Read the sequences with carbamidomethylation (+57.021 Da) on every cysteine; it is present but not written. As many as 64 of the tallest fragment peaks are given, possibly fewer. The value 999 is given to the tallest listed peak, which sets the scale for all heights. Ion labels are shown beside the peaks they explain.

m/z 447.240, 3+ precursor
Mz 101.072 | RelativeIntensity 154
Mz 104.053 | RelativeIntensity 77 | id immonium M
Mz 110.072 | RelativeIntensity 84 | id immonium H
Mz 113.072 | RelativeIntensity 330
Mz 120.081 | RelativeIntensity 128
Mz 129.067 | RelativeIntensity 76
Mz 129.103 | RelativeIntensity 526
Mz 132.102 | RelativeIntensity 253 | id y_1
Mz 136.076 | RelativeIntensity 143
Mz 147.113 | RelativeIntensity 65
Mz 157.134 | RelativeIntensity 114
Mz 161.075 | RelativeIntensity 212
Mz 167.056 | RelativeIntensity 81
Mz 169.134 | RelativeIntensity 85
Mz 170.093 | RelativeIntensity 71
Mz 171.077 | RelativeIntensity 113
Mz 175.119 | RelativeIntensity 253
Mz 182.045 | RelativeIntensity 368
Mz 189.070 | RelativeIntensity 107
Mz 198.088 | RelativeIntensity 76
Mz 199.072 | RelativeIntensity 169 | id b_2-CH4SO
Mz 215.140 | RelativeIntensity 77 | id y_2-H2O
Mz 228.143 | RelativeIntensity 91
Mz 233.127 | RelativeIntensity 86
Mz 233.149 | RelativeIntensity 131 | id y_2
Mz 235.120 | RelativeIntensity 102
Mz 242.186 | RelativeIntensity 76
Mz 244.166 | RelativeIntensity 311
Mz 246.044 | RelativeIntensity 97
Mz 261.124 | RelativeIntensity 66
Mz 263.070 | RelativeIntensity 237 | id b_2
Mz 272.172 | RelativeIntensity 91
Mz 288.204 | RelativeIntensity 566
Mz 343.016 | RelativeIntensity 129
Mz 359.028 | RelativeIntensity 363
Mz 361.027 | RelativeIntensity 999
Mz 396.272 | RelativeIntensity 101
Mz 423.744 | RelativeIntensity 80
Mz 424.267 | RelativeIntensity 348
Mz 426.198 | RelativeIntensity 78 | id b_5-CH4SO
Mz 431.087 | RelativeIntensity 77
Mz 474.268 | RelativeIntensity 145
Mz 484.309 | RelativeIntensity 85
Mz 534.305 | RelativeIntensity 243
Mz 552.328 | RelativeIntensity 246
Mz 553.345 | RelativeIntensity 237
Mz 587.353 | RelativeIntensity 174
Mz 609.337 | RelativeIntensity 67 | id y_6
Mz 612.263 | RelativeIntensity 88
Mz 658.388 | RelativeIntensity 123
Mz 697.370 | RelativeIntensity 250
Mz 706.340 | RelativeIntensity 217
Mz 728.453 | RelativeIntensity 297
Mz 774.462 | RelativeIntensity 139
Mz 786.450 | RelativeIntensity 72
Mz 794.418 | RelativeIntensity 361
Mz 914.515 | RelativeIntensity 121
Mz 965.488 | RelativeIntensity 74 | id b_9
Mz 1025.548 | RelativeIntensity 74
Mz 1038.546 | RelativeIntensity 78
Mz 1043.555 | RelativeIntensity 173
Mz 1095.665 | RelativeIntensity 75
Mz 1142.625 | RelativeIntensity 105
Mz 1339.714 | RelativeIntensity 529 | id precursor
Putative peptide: DM(ox)AGVLKPHAATL
Assignment confidence: moderate
Observed mass: 1338.698 Da

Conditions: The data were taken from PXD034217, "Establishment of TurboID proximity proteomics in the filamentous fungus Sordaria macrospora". The sample originates from Sordaria macrospora. The enzyme used for digestion was trypsin. Analysis was carried out on Q Exactive HF. The software merged each recognised isotope cluster into one peak at charge 1.